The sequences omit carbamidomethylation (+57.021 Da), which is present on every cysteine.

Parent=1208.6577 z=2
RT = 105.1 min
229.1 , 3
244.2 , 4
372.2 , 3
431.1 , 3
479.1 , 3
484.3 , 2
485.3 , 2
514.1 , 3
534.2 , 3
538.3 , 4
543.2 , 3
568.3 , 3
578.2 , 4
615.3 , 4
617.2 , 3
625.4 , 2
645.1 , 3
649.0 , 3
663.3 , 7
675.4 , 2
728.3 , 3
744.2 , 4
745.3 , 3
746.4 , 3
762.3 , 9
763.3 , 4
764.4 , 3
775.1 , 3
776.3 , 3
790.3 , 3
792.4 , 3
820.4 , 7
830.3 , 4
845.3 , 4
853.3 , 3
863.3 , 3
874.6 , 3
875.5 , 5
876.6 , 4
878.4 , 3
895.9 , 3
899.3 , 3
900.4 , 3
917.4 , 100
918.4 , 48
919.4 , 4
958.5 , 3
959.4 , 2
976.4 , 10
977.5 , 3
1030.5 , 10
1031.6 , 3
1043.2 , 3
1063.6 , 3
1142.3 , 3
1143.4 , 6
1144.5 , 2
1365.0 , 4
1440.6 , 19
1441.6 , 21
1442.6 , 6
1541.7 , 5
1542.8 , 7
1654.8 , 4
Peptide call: ALFSDEVLTPSILLPPGQYEVK
Estimated confidence: 99%
Theoretical neutral mass: 2415.2937 Da
Precursor error: +2.9 ppm
Share of listed intensity explained: 69%
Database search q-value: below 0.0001
Source protein: Uncharacterized protein (HMPREF0389_01315, D6GT77)
Position in protein: 104-125
Observed mass: 2415.301 Da
Ions assigned:
229.1,y(2)-NH3
534.2,b(5)
538.3,y(4)
645.1,b(6)-H2O
663.3,b(6)
744.2,b(7)-H2O
762.3,b(7)
763.3,b(7) M+1
820.4,y(7)
875.5,b(8)
876.6,b(8) M+1
900.4,y(8)-NH3
917.4,y(8)
918.4,y(8) M+1
958.5,b(9)-H2O
976.4,b(9)
977.5,b(9) M+1
1030.5,y(9)
1031.6,y(9) M+1
1043.2,y(19)++
1440.6,y(13)
1441.6,y(13) M+1
1541.7,y(14)
1654.8,y(15)

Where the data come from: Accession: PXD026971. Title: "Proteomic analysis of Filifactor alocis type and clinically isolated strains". Origin (species): Filifactor alocis. Sample details: material: cells; medium: fastidious anaerobe agar; time: 3 days; extract: tryptic digest (PreOmics iST). The digestion used trypsin. Fragmentation by HCD; spectra measured on Orbitrap Fusion. Expect fragment mass errors of up to 0.5 m/z.